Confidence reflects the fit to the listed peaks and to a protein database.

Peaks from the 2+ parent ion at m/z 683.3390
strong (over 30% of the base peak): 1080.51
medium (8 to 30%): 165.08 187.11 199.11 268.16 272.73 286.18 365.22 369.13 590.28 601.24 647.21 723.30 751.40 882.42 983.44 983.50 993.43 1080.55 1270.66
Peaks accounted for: 365.22 is y3 +AFK | 882.42 is y8 | 983.44 is y9 +T | 1080.51 is y10 +P | 590.28 is y11^2 +V | 187.11 is b2 +VS | 286.18 is b3 +V | 268.16 is b3-H2O
Peptide: VSVPTMDAAEAFK
Reliability: probable
Formula: C60H96N14O20S
Precursor mass error: -0.8 ppm
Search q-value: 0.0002
Protein: 4-hydroxy-3-methylbut-2-en-1-yl diphosphate synthase (flavodoxin) (ispG, P62622)
Protein's organism: Escherichia coli
Precursor neutral mass: 1364.663 Da
Residues whose order the peaks leave open: V1-S2, M6-E10, A11-K13

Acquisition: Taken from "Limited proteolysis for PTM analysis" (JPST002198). Digestion of the proteins employed trypsin. Acquisition was done on TripleTOF 5600.